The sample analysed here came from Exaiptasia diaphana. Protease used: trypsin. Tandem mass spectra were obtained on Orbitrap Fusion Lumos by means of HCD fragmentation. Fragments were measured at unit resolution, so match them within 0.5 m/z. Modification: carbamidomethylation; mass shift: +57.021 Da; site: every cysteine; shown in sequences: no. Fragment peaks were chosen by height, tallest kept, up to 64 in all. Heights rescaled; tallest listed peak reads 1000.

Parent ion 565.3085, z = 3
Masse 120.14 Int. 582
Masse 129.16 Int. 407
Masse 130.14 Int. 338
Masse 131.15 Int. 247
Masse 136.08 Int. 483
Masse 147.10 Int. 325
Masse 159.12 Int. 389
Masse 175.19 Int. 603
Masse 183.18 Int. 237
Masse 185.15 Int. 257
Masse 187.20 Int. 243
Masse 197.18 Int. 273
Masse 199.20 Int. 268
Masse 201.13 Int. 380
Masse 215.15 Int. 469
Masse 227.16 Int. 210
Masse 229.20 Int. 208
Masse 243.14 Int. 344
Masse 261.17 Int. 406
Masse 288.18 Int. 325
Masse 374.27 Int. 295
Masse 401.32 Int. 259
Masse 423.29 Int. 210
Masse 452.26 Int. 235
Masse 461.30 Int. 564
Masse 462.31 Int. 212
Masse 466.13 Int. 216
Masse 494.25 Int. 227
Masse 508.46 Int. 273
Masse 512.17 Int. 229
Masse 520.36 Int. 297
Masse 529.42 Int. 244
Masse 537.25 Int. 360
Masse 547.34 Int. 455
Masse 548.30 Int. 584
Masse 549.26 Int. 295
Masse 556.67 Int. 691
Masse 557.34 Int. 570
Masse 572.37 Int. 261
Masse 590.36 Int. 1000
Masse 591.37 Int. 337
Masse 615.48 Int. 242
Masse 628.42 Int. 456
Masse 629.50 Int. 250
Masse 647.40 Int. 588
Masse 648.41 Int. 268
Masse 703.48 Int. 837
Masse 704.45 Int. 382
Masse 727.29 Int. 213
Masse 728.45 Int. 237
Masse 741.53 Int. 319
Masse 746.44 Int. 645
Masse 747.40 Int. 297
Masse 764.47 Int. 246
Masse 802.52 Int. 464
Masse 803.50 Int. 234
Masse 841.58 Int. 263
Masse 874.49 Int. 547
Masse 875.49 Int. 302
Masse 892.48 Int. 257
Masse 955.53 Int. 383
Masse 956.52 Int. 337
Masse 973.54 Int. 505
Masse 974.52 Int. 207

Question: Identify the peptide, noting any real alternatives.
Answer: ELADHVVQVIESLGGK
Confidence in the match: very strong

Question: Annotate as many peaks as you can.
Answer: y1-H2O = 129.16 | y1 = 147.10 | a2 = 215.15 | b2 = 243.14 | y3 = 261.17 | y4 = 374.27 | y5 = 461.30 | y5 isotope = 462.31 | y9²⁺ = 466.13 | b5-H2O = 548.30 | y6-H2O = 572.37 | y6 = 590.36 | y6 isotope = 591.37 | y7 = 703.48 | y7 isotope = 704.45 | b7 = 764.47 | y8 = 802.52 | y8 isotope = 803.50 | b8 = 892.48